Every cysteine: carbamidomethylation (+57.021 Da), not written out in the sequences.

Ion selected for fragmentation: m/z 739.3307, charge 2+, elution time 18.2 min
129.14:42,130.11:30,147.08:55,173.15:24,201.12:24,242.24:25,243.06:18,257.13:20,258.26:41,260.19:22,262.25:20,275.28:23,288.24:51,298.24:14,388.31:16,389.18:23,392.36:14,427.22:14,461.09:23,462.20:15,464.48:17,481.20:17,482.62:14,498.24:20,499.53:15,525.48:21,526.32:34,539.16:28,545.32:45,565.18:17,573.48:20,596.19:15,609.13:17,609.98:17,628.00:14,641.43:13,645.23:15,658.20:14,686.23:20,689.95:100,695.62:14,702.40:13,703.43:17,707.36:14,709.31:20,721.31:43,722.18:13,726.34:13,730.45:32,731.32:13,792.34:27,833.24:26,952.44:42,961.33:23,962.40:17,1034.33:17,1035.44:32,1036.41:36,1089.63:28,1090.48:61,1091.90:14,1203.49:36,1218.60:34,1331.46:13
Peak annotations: 147.08 y1; 275.28 y2; 388.31 y3; 645.23 y5; 792.34 y6; 952.44 y7; 1089.63 y8; 545.32 y8^2+; 1218.60 y9; 609.98 y9^2+; 689.95 y10^2+; 260.19 b2; 389.18 b3; 526.32 b4; 686.23 b5; 833.24 b6; 961.33 b7; 1090.48 b8; 1203.49 b9; 1331.46 b10; 129.14 y1-H2O; 257.13 y2-H2O; 242.24 b2-H2O; 498.24 a4; 730.45 prec-H2O^2+; 962.40 b7 isotope
Plausible peptides:
1) VCEHCFQELQK: 99%
Mods: only the fixed ones | Elemental formula: C62H96N18O20S2 | Matched intensity: 51% | Bond coverage: 10 of 10 | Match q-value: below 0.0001 | Taxon: Homo sapiens | Neutral mass: 1476.647 Da | Residues the ladder does not order: none

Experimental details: Organisms in this study: Homo sapiens and Human coronavirus OC43. Experimental condition: strain: HEK293; material: cells. For digestion, trypsin was used. Recorded with HCD fragmentation (instrument: Orbitrap Fusion Lumos). Expect fragment mass errors of up to 0.5 m/z.